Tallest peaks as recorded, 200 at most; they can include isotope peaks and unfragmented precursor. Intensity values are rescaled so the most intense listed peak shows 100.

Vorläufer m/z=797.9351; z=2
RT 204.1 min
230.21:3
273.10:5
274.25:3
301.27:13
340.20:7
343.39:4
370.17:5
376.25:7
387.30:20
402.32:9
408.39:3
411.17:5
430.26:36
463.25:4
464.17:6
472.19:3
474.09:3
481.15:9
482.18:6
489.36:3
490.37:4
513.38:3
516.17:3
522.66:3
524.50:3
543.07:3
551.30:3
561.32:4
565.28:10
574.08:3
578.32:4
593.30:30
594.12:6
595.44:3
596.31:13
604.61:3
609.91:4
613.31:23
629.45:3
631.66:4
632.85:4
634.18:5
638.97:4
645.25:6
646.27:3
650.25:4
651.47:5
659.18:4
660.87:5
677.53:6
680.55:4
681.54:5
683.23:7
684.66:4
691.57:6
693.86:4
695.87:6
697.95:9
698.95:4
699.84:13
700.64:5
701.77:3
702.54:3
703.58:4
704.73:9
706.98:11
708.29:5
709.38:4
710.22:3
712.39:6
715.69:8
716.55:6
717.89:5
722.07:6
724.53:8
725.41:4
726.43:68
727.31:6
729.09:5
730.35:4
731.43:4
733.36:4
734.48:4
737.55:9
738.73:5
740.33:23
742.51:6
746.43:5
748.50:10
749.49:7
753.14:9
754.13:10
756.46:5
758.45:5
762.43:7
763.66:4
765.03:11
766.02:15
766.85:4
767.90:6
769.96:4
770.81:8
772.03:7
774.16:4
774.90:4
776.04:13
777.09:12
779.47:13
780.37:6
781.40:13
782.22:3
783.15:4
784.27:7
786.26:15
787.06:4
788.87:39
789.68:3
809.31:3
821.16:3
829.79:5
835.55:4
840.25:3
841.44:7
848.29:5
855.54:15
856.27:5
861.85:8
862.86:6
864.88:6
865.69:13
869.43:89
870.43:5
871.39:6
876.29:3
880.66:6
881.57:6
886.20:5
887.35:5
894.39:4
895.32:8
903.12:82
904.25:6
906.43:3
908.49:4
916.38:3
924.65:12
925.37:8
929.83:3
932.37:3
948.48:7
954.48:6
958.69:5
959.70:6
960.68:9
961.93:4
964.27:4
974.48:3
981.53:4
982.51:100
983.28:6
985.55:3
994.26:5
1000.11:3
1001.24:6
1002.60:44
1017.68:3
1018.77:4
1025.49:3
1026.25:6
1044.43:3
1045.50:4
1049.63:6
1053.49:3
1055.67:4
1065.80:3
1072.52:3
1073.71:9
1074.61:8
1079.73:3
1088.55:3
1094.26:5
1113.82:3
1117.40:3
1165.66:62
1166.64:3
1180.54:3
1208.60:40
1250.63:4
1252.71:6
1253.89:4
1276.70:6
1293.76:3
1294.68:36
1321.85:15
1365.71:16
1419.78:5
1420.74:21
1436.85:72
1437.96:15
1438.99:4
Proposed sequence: [+229.1629]-AEYFELPELVR - confident, 99%
Calculated monoisotopic mass: 1593.8605 Da
Bond coverage: 8 of 10
From protein: Potassium channel tetramerization domain containing 12 (Kctd12, A0A8I5Y7I2)
Protein positions: 117-127
Termini: one end was not made by the enzyme
What each peak is:
- 301.27: b1+
- 387.30: y3+
- 402.32: a2+
- 430.26: b2+
- 565.28: a3+
- 593.30: b3+
- 594.12: b3+ M+1
- 596.31: y5-NH3+
- 613.31: y5+
- 712.39: a4+
- 726.43: y6+
- 727.31: y6+ M+1
- 740.33: b4+
- 788.87: p-H2O++
- 855.54: y7+
- 869.43: b5+
- 870.43: b5+ M+1
- 982.51: b6+
- 985.55: y8-NH3+
- 1002.60: y8+
- 1165.66: y9+
- 1166.64: y9+ M+1
- 1208.60: b8+
- 1276.70: y10-H2O+
- 1294.68: y10+
- 1420.74: b10+

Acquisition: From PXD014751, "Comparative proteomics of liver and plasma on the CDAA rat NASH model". The sample was sourced from Rattus norvegicus. The peptides come from proteins digested with trypsin. Precursors were fragmented using CID; instrument: Orbitrap Fusion Lumos. Fragment masses are of low resolution, good to about 0.5 m/z.